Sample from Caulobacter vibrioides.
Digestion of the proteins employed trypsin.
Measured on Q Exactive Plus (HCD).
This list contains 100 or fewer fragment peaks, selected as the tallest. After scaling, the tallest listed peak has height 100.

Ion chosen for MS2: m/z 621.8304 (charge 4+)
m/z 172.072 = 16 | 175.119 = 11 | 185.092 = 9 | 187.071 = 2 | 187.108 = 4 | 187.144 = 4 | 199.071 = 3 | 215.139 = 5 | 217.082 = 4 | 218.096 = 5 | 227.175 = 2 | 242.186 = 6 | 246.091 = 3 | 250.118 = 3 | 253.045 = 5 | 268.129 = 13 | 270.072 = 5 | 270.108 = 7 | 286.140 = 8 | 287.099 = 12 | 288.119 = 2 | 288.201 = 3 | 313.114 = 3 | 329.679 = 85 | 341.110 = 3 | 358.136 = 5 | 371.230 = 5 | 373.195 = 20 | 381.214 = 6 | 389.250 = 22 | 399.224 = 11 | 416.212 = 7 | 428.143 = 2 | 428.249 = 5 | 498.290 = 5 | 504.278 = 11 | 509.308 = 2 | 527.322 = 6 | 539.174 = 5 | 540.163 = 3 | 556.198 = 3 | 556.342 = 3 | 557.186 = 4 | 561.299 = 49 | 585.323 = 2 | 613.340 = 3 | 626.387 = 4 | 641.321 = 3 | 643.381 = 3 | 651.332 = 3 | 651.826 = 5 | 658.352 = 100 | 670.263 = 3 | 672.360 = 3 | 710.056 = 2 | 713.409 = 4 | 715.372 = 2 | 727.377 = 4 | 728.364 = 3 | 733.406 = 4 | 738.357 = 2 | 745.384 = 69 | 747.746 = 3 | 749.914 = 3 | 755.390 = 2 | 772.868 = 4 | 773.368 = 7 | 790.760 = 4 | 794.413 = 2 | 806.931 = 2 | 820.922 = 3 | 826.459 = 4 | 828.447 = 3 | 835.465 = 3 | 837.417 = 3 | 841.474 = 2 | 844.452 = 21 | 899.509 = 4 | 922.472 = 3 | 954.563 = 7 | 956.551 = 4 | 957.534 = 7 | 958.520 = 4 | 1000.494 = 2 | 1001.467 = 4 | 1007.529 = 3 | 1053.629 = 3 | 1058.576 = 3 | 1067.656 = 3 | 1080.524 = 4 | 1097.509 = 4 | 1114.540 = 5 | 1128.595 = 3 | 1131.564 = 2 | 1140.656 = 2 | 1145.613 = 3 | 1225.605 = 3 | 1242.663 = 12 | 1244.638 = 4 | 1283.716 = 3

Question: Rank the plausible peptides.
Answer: {"NGDASEIKGELKPSTLVSPGDTIR": 0.99}

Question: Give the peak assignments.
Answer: y1 175.119 | y2 288.201 | y3 389.250 | y4 504.278 | y5 561.299 | y6 658.352 | y6 2+ 329.679 | y7 745.384 | y7 2+ 373.195 | y8 844.452 | y9 957.534 | y10 1058.576 | y11 1145.613 | y12 1242.663 | y16 2+ 835.465 | y17 2+ 899.509 | y21 3+ 733.406 | y23 3+ 790.760 | b2 172.072 | b3 287.099 | b4 358.136 | b11 1114.540 | b16 2+ 820.922 | y6-NH3 641.321 | y7-H2O 727.377 | y7-NH3 728.364 | y11-NH3 1128.595 | y16-H2O 2+ 826.459 | b3-NH3 270.072 | b4-NH3 341.110 | b5-NH3 428.143 | b6-H2O 556.198 | b6-NH3 557.186 | b7-NH3 670.263 | b11-NH3 1097.509 | b12-NH3 1225.605 | int. PS 185.092 | int. DA 187.071 | int. VS 187.108 | int. TL-CO 187.144 | int. SE-H2O 199.071 | int. TL 215.139 | int. SE 217.082 | int. IK 242.186 | int. PST-H2O 268.129 | int. PGD 270.108 | int. PST 286.140 | int. ASE 288.119 | int. EIK 371.230 | int. PSTL 399.224 | int. EIKG 428.249 | int. PSTLV 498.290 | int. PSTLVS 585.323

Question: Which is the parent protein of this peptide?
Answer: Polysaccharide export protein (CCNA_00168, A0A0H3C4L8), residues 169 to 192.

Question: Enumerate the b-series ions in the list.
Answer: b2, b3, b4, b11 and b16.

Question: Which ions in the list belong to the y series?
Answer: y1, y2, y3, y4, y5, y6, y7, y8, y9, y10, y11, y12, y16, y17, y21 and y23.

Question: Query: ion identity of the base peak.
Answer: mz=658.352; ion=y6; description=the last 6 residues (PGDTIR), charge 1+